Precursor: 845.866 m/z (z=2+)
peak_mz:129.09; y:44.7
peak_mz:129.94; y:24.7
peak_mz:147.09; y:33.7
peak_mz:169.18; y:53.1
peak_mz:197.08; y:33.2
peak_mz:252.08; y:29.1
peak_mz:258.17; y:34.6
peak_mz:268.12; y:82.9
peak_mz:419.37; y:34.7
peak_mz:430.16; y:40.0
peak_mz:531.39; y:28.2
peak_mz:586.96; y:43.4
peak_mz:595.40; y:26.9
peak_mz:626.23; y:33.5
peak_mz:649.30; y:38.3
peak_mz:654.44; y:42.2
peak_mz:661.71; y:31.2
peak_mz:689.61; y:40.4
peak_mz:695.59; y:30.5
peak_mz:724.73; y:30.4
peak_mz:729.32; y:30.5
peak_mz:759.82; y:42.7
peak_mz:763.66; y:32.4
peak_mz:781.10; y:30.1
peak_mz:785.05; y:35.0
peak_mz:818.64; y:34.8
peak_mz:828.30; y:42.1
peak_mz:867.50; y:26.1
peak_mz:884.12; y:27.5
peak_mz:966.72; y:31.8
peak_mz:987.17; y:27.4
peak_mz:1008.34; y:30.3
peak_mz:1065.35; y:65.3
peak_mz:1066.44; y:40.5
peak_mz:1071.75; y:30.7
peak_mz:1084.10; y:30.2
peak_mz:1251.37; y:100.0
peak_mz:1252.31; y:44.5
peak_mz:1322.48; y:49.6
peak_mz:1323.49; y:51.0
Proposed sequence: ATPVAWGDEDDDSAGGK (prob. 0.99)
Modified residues: none | Chemical formula: C70H103N19O30 | Share of listed intensity explained: 43% | Cleavages seen: 8 of 16 | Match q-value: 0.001
Fragment matches:
y1-H2O 129.09
y1 147.09
b3-H2O 252.08
y5 419.37
b6 or y12^2+ 626.23
y7 649.30
y13^2+ 661.71
y15^2+ 759.82
y10 1008.34
y11 1065.35
y11 M+1 1066.44
y12 1251.37
y12 M+1 1252.31
y13 1322.48
y13 M+1 1323.49

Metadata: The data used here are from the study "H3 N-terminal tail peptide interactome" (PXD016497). Species: Xenopus laevis. Recorded for this sample: material: egg extract; extract: biotinylated H3.3 N-terminal tail peptide pull-down, streptavidin beads. The digestion used trypsin. Tandem mass spectra were obtained on Orbitrap Fusion by means of HCD fragmentation. Fragment masses are of low resolution, good to about 0.5 m/z.